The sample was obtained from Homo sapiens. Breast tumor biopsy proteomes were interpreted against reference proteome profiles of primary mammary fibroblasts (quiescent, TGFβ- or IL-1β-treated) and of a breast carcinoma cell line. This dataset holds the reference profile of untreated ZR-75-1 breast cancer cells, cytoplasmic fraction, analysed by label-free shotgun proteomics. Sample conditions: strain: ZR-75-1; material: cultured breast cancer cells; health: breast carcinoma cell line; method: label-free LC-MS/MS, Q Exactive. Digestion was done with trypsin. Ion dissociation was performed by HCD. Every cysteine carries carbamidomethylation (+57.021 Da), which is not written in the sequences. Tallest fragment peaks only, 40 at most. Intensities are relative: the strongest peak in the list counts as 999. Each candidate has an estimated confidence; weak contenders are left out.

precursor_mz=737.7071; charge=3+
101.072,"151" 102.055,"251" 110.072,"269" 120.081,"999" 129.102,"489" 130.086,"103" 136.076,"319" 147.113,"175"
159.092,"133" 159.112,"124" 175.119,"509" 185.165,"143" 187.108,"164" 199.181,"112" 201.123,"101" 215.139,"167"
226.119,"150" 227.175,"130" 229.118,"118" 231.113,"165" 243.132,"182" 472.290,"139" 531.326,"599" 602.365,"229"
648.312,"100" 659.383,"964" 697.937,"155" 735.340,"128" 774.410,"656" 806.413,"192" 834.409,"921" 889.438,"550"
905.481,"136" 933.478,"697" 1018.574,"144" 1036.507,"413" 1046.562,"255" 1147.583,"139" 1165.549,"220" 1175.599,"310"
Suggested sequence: VSSQRFEVIEFDDGAGSVLR
Reliability: firm
Next best: nothing close
Modified residues: none
Molecular formula: C96H151N27O33
Protein: Receptor-type tyrosine-protein phosphatase F (PTPRF, P10586)
Residues: 73-92
Species: Homo sapiens
Observed mass: 2210.099 Da
Peaks accounted for: 120.081 [imm F]; 659.383 [y7+]; 834.409 [b7+]; 933.478 [b8+]; 774.410 [y8+]; 531.326 [y5+]; 889.438 [y9+]; 175.119 [y1+]; 1036.507 [y10+]; 1175.599 [b10+]; 1046.562 [b9+]; 102.055 [imm E]; 602.365 [y6+]; 1165.549 [y11+]; 806.413 [a7+]; 243.132 [int IE]; 215.139 [int IE-CO]; 187.108 [b2+]; 101.072 [imm Q]; 1018.574 [a9+]; 905.481 [a8+]; 159.112 [a2+]; 229.118 [int EV]; 201.123 [int EV-CO]